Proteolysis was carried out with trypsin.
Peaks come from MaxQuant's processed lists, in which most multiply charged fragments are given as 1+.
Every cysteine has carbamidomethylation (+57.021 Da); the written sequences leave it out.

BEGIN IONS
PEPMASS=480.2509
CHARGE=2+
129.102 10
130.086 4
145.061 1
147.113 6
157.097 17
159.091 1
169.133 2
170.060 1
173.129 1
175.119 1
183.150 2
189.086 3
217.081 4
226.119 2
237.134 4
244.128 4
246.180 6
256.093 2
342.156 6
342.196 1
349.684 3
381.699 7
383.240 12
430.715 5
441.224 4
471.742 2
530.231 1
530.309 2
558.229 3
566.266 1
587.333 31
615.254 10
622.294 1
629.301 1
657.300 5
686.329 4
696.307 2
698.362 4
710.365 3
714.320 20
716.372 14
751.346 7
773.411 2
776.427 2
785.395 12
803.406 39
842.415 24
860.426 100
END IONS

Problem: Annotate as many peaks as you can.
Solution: 147.113 = y1, 246.180 = y2, 383.240 = y3, 530.309 = y4, 587.333 = y5, 716.372 = y6, 803.406 = y7, 860.426 = y8, 430.715 = y8²⁺, 157.097 = b2, 244.128 = b3, 714.320 = b7, 130.086 = y1-NH3, 698.362 = y6-H2O, 349.684 = y6-H2O²⁺, 785.395 = y7-H2O, 842.415 = y8-H2O, 226.119 = b3-H2O, 696.307 = b7-H2O, 129.102 = a2, 686.329 = a7, 471.742 = prec-NH3²⁺, 145.061 = int(GS), 189.086 = int(SE-CO), 217.081 = int(SE), 237.134 = int(HV), 342.156 = int(GFH), 441.224 = int(GFHV)

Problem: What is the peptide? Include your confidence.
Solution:
1. VGSEGFHVK (99%)

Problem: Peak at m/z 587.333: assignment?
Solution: m/z: 587.333 | Ion: y5 | Description: the last 5 residues (GFHVK), charge 1+

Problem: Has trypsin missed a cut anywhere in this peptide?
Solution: No missed sites.

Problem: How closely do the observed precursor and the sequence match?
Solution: Using the theoretical m/z of 480.2509, one obtains an error of 0.0 ppm.